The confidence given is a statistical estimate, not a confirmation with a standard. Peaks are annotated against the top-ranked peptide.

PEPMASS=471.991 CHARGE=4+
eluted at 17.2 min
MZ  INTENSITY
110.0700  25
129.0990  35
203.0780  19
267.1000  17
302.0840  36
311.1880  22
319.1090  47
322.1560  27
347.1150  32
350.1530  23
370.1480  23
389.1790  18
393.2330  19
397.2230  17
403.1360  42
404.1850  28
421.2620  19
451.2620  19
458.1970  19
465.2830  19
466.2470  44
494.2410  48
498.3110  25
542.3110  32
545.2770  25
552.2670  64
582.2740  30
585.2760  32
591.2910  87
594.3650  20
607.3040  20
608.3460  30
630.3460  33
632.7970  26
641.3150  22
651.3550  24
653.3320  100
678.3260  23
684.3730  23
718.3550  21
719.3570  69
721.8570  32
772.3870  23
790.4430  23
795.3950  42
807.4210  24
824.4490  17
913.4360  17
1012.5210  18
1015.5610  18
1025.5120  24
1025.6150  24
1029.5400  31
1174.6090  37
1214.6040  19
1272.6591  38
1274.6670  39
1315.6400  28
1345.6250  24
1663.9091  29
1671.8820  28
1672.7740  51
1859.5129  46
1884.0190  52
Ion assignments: 404.1850: y3 +NDR, 719.3570: y6 +AML, 552.2670: y9^2 +RVE, 1174.6090: y10 +A, 653.3320: y11^2 +M, 721.8570: y12^2 +H, 772.3870: y13^2 +T, 1672.7740: y14 +E, 591.2910: y15^3 +V, 110.0700: immonium H
Best match: LVETHMARVEAMLNDR
Chance of being right: 99%
Modifications: none
Elemental formula: C78H133N25O25S2
Bonds covered: 9 of 15
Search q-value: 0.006
Protein: Amyloid-beta precursor protein (APP, P05067)
Residues: 453-468
Taxon: Homo sapiens
Observed mass: 1883.935 Da
Residues whose order the peaks leave open: R8-E10, A11-L13, N14-R16

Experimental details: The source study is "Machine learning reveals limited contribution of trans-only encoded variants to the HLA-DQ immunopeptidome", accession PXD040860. Sample: Homo sapiens. No enzymatic digestion preceded the measurement of these peptides. Instrument = TripleTOF 5600.